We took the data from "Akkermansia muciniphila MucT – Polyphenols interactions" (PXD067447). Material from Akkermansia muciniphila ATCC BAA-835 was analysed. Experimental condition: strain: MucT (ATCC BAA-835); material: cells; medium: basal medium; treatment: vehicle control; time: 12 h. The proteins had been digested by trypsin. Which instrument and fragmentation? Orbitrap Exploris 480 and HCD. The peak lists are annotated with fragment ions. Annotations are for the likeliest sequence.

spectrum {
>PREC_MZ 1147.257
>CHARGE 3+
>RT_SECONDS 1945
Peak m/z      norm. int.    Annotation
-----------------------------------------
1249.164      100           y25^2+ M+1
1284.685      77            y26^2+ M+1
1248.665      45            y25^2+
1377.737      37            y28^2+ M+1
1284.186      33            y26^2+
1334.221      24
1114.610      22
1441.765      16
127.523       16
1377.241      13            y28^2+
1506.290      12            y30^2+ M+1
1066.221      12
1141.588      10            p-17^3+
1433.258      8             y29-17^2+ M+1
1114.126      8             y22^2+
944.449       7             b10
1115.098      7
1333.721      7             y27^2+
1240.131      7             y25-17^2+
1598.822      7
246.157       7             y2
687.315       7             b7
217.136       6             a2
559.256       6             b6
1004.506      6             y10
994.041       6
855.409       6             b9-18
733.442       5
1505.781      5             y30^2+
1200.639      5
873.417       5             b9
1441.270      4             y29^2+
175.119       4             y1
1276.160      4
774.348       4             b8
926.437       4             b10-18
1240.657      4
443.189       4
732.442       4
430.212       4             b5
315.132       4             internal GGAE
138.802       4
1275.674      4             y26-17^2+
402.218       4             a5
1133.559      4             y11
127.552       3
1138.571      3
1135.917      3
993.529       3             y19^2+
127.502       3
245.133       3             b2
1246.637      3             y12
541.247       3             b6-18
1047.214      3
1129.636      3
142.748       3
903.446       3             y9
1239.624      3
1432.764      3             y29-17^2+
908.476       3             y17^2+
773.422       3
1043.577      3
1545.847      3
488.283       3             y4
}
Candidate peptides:
- MLGGAEQSVAPGDAAVAVRDGKILETGSAAELEAR (99%)
Chemical formula: C144H243N43O52S | Intensity explained: 73% | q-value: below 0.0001 | Neutral mass: 3438.749 Da | Residues whose order the peaks leave open: M1-L2, G3-A5, P11-D13, A14-V16, A17-V18, R19-I23, G27-E31, L32-E33